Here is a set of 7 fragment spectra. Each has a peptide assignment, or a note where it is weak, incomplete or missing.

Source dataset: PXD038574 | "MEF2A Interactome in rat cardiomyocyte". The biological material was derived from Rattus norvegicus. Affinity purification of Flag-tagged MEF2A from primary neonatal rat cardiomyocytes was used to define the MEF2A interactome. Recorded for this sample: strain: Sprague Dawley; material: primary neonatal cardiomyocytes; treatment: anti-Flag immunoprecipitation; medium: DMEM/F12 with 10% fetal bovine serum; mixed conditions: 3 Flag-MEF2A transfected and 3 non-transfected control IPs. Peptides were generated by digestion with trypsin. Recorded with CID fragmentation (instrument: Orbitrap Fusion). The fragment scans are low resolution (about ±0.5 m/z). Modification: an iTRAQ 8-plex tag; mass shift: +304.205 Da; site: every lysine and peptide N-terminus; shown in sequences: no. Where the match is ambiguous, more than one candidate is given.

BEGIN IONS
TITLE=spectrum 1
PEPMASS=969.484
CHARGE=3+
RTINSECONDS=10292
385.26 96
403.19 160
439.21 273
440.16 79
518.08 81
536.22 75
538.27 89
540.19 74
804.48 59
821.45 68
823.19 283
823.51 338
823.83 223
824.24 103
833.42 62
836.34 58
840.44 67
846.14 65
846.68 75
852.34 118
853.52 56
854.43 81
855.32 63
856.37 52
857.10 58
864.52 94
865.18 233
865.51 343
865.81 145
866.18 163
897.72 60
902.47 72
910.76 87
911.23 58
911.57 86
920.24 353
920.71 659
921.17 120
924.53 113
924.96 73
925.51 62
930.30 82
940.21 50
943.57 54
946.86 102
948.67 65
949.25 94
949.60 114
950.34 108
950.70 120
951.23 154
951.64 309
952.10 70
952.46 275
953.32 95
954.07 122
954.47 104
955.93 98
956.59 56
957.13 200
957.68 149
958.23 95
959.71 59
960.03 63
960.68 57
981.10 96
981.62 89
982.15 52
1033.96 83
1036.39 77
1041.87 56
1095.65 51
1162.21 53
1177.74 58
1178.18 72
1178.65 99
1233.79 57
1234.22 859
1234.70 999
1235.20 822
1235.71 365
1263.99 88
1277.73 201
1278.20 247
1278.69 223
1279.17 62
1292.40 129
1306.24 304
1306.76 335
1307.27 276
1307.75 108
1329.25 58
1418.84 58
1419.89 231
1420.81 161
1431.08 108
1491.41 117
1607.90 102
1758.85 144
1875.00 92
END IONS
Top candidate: unknown
Measured neutral mass: 2905.430 Da

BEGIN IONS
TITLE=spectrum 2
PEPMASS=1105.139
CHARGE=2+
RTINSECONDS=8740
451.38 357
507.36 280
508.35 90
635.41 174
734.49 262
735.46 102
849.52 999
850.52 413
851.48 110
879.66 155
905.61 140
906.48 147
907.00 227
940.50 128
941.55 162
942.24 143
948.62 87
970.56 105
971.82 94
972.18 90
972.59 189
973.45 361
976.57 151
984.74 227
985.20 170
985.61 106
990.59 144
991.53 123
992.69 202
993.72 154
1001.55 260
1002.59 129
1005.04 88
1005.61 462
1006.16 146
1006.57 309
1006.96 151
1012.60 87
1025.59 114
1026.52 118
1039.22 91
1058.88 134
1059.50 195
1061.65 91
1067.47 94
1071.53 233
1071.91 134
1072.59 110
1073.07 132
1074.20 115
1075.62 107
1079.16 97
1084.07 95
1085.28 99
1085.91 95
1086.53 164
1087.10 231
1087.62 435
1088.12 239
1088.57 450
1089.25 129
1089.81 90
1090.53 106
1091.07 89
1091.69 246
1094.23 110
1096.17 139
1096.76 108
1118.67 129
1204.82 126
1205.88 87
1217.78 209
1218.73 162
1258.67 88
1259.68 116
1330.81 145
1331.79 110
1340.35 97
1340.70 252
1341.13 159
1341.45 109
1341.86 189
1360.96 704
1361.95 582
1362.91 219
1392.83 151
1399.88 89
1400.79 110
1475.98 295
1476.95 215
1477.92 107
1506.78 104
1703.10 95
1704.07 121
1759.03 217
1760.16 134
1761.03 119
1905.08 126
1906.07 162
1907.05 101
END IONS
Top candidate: SDQVN[Deamidated]GVLVLSLLDK
Match probability: 0.99
Mods: deamidation on N5
Molecular formula: C84[13C]14H169N23[15N]2O31
Monoisotopic mass: 2208.2827 Da
Measured neutral mass: 2208.263 Da
Residues whose order the peaks leave open: S1-D2, S11-D14
Peaks accounted for:
- b5, 849.52
- y10, 1360.96
- y10 13C, 1361.95
- b7, 1005.61
- b5 13C, 850.52
- y1, 451.38
- y11, 1475.98
- b2, 507.36
- b4, 734.49
- y7, 1091.69
- b14, 1759.03
- y11 13C, 1476.95
- b9, 1217.78
- y6, 992.69
- b3, 635.41
- b9 13C, 1218.73
- y5, 879.66
- y6 13C, 993.72
- b6, 906.48
- b10, 1330.81
- prec-H2O²⁺, 1096.17
- b14 13C, 1760.16
- b8, 1118.67
- y8, 1204.82
- y13 13C, 1704.07
- b10 13C, 1331.79
- b11-NH3, 1400.79
- b4 13C, 735.46
- y13, 1703.10
- b2 13C, 508.35
- b11-H2O, 1399.88
- y8 13C, 1205.88

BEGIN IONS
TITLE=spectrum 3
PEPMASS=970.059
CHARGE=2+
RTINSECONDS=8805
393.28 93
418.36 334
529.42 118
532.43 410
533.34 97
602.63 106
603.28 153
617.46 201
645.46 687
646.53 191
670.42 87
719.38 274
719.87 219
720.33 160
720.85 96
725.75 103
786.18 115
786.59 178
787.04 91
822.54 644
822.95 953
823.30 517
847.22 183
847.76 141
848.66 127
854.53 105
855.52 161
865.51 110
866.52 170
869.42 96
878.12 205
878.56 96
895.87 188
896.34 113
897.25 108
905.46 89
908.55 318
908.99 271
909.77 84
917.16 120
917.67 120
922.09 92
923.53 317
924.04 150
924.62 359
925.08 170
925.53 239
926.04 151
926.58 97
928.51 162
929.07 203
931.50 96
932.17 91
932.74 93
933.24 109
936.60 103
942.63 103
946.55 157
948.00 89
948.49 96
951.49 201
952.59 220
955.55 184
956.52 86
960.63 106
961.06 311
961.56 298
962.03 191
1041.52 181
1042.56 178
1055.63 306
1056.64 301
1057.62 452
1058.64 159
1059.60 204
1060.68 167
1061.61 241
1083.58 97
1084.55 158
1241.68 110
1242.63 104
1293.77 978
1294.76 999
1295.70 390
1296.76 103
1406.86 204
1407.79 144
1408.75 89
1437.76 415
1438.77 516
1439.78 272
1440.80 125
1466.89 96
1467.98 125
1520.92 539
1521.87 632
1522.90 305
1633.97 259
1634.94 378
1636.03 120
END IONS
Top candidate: INLPIQTFSALNFR as its M+1 isotope
Match probability: 0.65
Not ruled out: something else - 0.35
Measured neutral mass: 1938.103 Da (M+1 peak)
Peaks accounted for:
- y11 13C, 1294.76
- y11, 1293.77
- b3, 645.46
- y13 13C, 1521.87
- y13, 1520.92
- b2, 532.43
- b1, 418.36
- y12, 1406.86
- a3, 617.46
- b3 13C, 646.53
- y8, 955.55
- b5, 855.52
- y12 13C, 1407.79
- prec-H2O²⁺, 960.63
- y7, 854.53
- b2 13C, 533.34
- y9, 1083.58
- y8 13C, 956.52

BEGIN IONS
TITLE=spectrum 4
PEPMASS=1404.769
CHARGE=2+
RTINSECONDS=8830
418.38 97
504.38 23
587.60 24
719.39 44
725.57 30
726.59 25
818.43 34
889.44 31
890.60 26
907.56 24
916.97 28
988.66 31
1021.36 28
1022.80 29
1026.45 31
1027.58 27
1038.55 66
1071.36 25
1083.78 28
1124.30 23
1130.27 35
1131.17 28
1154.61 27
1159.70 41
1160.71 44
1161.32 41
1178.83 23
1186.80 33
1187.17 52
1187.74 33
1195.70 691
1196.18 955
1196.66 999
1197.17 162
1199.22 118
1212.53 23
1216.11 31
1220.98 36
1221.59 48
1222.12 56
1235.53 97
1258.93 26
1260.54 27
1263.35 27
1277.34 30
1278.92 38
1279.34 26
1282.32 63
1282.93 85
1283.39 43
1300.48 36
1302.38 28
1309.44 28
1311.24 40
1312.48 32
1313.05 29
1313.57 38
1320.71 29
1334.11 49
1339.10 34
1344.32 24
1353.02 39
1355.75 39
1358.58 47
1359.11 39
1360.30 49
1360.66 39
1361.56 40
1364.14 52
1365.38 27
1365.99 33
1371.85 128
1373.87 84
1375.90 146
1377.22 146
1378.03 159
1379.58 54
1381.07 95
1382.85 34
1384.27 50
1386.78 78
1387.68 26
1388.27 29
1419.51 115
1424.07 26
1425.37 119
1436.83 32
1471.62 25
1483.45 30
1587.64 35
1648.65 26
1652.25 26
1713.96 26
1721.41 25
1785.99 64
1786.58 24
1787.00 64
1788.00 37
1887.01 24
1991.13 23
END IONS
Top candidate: LPPLPVTPGMEGAGVVVAVGEGVSDR as its M+1 isotope
Match probability: 0.80
Not ruled out: something else - 0.20
Measured neutral mass: 2807.523 Da (M+1 peak)
Peaks accounted for:
- y25²⁺, 1195.70
- y15, 1371.85
- b1, 418.38
- y19, 1785.99
- y7, 719.39
- y8, 818.43
- y12, 1186.80
- b11, 1436.83
- y10, 988.66
- y9, 889.44
- b4, 725.57
- b7, 1022.80
- y20, 1887.01

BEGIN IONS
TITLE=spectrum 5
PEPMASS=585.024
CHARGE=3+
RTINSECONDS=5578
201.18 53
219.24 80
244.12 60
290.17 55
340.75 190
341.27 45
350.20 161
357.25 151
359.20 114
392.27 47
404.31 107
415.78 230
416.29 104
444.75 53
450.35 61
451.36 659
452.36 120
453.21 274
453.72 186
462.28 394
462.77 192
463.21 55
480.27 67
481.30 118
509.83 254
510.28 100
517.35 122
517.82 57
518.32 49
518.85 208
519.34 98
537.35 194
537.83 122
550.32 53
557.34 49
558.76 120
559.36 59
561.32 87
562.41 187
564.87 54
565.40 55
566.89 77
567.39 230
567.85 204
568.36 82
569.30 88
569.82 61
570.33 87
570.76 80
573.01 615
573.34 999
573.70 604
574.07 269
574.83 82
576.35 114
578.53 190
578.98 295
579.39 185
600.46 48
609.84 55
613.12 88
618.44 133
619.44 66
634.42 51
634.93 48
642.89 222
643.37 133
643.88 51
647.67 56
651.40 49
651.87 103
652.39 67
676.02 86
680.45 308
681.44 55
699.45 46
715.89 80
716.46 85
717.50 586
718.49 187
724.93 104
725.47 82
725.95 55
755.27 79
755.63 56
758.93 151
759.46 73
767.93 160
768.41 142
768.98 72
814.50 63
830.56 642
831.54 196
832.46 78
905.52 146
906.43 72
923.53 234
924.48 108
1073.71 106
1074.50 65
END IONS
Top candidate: VLTVINQ[Deamidated]TQK
Match probability: 0.65
Not ruled out: VLTVIN[Deamidated]QTQK - 0.35
Measured neutral mass: 1752.050 Da
Peaks accounted for (top candidate):
- y1, 451.36
- b5, 830.56
- b4, 717.50
- y5²⁺, 462.28
- y3, 680.45
- y5, 923.53
- b5²⁺, 415.78
- b9-H2O²⁺, 642.89
- y6²⁺, 518.85
- b5 13C, 831.54
- b7²⁺, 537.35
- y3²⁺, 340.75
- y2-NH3, 562.41
- b4 13C, 718.49
- b3, 618.44
- b2, 517.35
- y1 13C, 452.36
- y5 13C, 924.48
- b1, 404.31
- b7, 1073.71
- b9²⁺, 651.87
- b3 13C, 619.44
- y2²⁺, 290.17
- y3 13C, 681.44
- b3-H2O, 600.46
- b4-H2O, 699.45

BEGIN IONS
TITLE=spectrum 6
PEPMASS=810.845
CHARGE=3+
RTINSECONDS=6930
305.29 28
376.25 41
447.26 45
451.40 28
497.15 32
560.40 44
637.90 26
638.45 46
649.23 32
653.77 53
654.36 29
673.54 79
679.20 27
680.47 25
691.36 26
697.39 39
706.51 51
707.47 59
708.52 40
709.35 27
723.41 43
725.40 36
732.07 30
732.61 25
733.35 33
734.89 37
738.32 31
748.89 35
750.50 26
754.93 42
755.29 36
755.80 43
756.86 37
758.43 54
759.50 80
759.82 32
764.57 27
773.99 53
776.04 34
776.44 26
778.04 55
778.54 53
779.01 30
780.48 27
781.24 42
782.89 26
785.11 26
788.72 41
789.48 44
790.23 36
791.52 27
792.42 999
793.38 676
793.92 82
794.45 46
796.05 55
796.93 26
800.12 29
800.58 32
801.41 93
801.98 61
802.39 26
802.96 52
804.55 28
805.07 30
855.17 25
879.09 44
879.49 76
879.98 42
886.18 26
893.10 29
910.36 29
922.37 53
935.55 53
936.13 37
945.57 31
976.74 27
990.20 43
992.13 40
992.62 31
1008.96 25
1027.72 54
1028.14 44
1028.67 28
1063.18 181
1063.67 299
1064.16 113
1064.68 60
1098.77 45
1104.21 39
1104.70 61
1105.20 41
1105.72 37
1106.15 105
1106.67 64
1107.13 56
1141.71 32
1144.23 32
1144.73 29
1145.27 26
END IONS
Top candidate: AAILPTSIFLTNKK as its M+1 isotope
Match probability: 0.60
Not ruled out: something else - 0.40
Measured neutral mass: 2429.513 Da (M+1 peak)
Peaks accounted for:
- b4, 673.54
- y4, 1098.77
- b2, 447.26
- b3, 560.40
- b1, 376.25
- y1, 451.40

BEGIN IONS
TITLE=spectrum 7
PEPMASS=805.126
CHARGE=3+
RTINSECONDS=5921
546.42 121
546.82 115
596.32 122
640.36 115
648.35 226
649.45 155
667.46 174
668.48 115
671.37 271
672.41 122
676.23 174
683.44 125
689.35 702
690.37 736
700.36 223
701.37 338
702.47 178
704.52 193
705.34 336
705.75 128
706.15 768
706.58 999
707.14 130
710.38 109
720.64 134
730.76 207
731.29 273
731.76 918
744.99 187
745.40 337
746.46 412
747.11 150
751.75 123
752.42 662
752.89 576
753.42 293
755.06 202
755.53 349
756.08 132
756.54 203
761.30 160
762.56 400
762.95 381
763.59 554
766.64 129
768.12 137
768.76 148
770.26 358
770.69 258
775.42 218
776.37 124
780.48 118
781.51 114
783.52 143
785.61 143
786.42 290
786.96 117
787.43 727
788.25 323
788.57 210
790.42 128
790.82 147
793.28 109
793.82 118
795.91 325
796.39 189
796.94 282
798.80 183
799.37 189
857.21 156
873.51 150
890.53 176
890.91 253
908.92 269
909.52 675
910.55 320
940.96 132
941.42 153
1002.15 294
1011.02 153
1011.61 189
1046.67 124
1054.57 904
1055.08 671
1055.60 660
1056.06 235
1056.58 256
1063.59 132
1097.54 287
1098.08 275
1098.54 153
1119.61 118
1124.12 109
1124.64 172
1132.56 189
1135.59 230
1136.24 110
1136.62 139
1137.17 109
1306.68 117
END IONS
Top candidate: SGFALEPSVENVKTGIR as its M+1 isotope
Match probability: 0.55
Not ruled out: something else - 0.45
Measured neutral mass: 2412.356 Da (M+1 peak)
Peaks accounted for:
- b6 or y14²⁺, 909.52
- y11²⁺, 752.42
- b4, 667.46
- y16²⁺, 1011.02
- y13²⁺, 873.51
- b12²⁺, 768.12
- b3, 596.32
- b16²⁺, 1119.61
- b5, 780.48